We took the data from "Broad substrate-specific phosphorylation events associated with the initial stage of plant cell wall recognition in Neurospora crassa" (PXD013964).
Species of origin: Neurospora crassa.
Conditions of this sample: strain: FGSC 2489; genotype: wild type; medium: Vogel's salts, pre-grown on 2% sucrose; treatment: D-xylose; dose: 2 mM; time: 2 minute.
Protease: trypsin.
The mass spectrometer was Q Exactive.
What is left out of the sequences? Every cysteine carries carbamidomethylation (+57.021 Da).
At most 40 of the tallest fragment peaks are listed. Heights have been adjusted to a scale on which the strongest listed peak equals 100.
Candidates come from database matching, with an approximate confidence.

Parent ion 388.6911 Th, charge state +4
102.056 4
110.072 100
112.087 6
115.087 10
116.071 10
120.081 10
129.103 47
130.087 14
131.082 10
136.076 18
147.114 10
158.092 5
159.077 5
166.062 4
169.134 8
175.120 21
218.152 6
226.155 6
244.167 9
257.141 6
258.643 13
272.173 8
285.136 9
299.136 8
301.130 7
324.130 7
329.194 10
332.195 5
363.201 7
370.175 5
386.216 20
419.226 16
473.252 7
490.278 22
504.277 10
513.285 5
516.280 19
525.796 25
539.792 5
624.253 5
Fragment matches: 147.114 -> y1 +K | 218.152 -> y2 +A | 332.195 -> y3 +N | 419.226 -> y4 +S | 516.280 -> y5 +P | 258.643 -> y5^2+ | 129.103 -> y1-H2O | 130.087 -> y1-NH3 | 257.141 -> int FH-CO | 285.136 -> int FH | 299.136 -> int PSN | 301.130 -> int HY | 324.130 -> int HAD | 370.175 -> int PSNA | 110.072 -> imm H | 120.081 -> imm F | 136.076 -> imm Y
Possible sequences:
#1 KFHADHYHPSNAK (0.90)
Calculated mass: 1550.7379 Da | Error: -1.6 ppm | Bonds covered: 5 of 12 | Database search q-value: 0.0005 | Precursor neutral mass: 1550.735 Da